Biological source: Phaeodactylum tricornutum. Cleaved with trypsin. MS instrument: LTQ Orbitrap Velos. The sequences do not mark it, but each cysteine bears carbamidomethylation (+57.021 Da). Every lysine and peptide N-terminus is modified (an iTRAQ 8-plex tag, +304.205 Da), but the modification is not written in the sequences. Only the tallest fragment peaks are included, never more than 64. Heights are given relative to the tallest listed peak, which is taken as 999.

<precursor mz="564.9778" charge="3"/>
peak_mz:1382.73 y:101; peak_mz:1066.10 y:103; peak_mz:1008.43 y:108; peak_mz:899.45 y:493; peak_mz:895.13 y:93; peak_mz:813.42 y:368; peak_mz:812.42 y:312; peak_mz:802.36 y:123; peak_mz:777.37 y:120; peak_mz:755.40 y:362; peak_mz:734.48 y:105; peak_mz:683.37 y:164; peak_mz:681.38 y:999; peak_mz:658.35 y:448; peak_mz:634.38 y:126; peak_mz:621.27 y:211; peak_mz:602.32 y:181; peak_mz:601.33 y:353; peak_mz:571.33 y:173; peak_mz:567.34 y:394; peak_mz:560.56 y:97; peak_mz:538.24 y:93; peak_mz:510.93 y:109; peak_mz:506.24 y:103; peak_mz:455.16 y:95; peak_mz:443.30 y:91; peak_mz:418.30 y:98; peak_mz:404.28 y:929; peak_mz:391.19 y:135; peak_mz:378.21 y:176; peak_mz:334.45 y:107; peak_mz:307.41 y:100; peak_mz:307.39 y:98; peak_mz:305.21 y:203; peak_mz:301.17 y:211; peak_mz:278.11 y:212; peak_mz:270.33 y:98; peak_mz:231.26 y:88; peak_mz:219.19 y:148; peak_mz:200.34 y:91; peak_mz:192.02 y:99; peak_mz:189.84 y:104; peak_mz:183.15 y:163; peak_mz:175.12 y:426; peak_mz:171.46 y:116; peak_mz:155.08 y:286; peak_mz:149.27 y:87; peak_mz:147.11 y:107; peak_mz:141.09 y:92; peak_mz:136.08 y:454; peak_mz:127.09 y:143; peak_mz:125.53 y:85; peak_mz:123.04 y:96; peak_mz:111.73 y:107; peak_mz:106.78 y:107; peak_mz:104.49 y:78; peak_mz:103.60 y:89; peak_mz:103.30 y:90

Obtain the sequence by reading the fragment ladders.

The uncharged mass of the precursor at m/z 564.9778 (3+) is 1691.912 Da.

y ions read from the C-terminal end; the starting point is water plus a proton (19.018):
y1 175.12: +156.10 = R
y3 391.19: +216.07 = possibly D + T, or E + S
y5 601.33: +210.14 = possibly L/I + P
y6 658.35: +57.02 = G
y7 755.40: +97.05 = P
y8 812.42: +57.02 = G
y9 899.45: +87.03 = S
Last y ion to whole peptide (MH+): 793.47 = an open gap

b ladder as read from the N-terminus, with a proton (1.007) as the base:
b1 404.28: +403.27 = V with the terminal +304.21
b2 567.34: +163.06 = Y
b3 681.38: +114.04 = N

From b 681.38, y 899.45 and the neutral mass: 113.10 = L/I

From these steps alone: VYNLSGPG(210.14 Da)(216.07 Da)R. Each L may be isoleucine.

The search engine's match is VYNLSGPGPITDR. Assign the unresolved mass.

The gap of 210.14 is PI, calculated 210.137.
The gap of 216.07 is TD, calculated 216.075.
The whole peptide comes to 1691.915 Da, against 1691.912 measured.

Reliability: 99%
Peak assignments:
* 127.09 = GP-CO internal
* 136.08 = immonium Y
* 155.08 = GP internal
* 175.12 = y1
* 278.11 = YN internal
* 301.17 = y5 2+
* 305.21 = tag ion
* 378.21 = y7 2+
* 391.19 = y3
* 404.28 = b1
* 567.34 = b2
* 601.33 = y5
* 658.35 = y6
* 681.38 = b3
* 755.40 = y7
* 812.42 = y8
* 899.45 = y9